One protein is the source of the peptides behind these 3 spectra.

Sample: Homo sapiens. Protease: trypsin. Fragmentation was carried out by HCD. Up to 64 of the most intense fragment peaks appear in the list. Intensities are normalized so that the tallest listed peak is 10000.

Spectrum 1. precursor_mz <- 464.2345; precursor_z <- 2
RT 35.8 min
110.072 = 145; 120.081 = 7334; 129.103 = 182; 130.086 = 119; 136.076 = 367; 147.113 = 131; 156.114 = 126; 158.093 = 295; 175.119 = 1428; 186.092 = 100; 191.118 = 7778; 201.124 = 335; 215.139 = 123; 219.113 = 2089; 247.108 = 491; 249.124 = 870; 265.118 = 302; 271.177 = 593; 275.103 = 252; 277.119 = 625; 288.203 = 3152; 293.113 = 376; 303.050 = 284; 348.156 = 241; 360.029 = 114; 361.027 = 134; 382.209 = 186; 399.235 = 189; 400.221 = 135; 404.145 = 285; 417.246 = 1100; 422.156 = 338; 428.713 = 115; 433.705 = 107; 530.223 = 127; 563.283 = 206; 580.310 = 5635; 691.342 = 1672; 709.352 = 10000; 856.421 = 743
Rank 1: AFEYEIR (0.99)
Fragment annotation: 120.081 -> imm. F, 136.076 -> imm. Y, 158.093 -> y1-17, 175.119 -> y1, 191.118 -> a2, 219.113 -> b2, 249.124 -> internal FE-28, 265.118 -> internal EY-28, 271.177 -> y2-17, 275.103 -> internal EY-18, 277.119 -> internal FE, 288.203 -> y2, 293.113 -> internal EY, 348.156 -> b3, 399.235 -> y3-18, 400.221 -> y3-17, 404.145 -> internal EYE-18, 417.246 -> y3, 422.156 -> internal EYE, 428.713 -> y6^2, 563.283 -> y4-17, 580.310 -> y4, 691.342 -> y5-18, 709.352 -> y5, 856.421 -> y6

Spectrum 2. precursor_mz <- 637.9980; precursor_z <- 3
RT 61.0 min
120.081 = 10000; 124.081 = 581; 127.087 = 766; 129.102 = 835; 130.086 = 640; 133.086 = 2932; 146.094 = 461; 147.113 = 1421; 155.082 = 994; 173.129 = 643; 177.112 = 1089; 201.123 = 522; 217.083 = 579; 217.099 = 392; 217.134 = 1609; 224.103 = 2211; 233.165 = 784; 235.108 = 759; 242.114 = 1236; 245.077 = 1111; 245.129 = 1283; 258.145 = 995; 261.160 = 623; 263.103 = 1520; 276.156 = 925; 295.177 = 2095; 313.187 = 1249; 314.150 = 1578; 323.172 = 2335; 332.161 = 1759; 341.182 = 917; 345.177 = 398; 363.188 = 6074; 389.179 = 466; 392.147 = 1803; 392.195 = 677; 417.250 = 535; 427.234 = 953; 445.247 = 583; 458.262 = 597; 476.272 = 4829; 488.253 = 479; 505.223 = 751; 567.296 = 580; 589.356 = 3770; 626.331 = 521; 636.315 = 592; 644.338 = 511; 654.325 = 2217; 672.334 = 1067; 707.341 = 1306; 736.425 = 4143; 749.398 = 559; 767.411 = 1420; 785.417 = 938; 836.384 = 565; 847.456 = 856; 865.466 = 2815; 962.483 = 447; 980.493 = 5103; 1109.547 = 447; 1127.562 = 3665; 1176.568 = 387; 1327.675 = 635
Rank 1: GPSVPFSIFDEFLLSEK (0.99)
Fragment annotation: 120.081 -> imm. F, 127.087 -> a2, 129.102 -> y1-18, 130.086 -> y1-17, 147.113 -> y1, 155.082 -> b2, 173.129 -> internal SI-28, 201.123 -> internal SI, 217.083 -> internal SE, 217.099 -> internal FS-18, 217.134 -> internal PF-28, 224.103 -> b3-18, 233.165 -> internal IF-28, 235.108 -> internal FS, 242.114 -> b3, 245.077 -> internal DE, 245.129 -> internal PF, 258.145 -> y2-18, 261.160 -> internal IF, 263.103 -> internal FD, 276.156 -> y2, 313.187 -> a4, 314.150 -> internal PFS-18, 323.172 -> b4-18, 332.161 -> internal PFS, 341.182 -> b4, 345.177 -> y3-18, 363.188 -> y3, 392.147 -> internal FDE, 445.247 -> internal PFSI, 458.262 -> y4-18, 476.272 -> y4, 567.296 -> b6-18, 589.356 -> y5, 644.338 -> a7, 654.325 -> b7-18, 672.334 -> b7, 707.341 -> internal PFSIFD, 736.425 -> y6, 767.411 -> b8-18, 785.417 -> b8, 847.456 -> y7-18, 865.466 -> y7, 962.483 -> y8-18, 980.493 -> y8, 1109.547 -> y9-18, 1127.562 -> y9, 1176.568 -> b11, 1327.675 -> y11

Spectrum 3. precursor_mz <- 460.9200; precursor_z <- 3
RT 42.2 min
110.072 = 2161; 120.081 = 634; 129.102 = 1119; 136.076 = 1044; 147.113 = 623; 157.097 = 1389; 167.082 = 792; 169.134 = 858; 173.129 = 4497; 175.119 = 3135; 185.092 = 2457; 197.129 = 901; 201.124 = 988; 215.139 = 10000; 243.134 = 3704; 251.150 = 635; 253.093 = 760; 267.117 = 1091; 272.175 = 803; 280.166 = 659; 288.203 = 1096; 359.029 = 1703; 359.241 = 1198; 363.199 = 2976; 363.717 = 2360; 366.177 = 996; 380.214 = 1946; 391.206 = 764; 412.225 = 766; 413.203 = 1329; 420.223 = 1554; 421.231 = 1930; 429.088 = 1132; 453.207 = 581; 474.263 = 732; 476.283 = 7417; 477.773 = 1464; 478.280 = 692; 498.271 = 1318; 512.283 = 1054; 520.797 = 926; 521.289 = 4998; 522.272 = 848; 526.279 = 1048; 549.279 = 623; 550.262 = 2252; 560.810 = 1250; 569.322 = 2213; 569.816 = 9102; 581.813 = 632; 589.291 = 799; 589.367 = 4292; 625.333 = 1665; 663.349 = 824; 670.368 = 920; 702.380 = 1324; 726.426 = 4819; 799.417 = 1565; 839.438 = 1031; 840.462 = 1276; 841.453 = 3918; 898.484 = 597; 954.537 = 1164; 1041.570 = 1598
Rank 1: IEPSIN[+0.9840]HILSTR (0.99)
Fragment annotation: 110.072 -> imm. H, 157.097 -> internal PS-28, 167.082 -> internal PS-18, 173.129 -> internal SI-28, 175.119 -> y1, 185.092 -> internal PS, 201.124 -> internal SI, 215.139 -> a2, 243.134 -> b2, 251.150 -> internal HI, 253.093 -> internal N[+0.9840]H, 363.199 -> y3, 363.717 -> y6^2, 366.177 -> internal IN[+0.9840]H, 380.214 -> y10^3, 412.225 -> y7-18^2, 413.203 -> internal PSIN[+0.9840], 421.231 -> y7^2, 453.207 -> internal SIN[+0.9840]H, 476.283 -> y4, 477.773 -> y8^2, 512.283 -> y9-18^2, 521.289 -> y9^2, 550.262 -> internal PSIN[+0.9840]H, 560.810 -> y10-18^2, 569.816 -> y10^2, 589.367 -> y5, 625.333 -> y11-18^2, 663.349 -> internal PSIN[+0.9840]HI, 726.426 -> y6, 841.453 -> y7, 954.537 -> y8, 1041.570 -> y9

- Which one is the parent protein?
  Mitotic checkpoint serine/threonine-protein kinase BUB1 beta (BUB1B, O60566).

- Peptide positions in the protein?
  AFEYEIR (61-67), IEPSINHILSTR (358-369), GPSVPFSIFDEFLLSEK (523-539).

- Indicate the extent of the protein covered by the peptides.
  36/1050 residues (3%).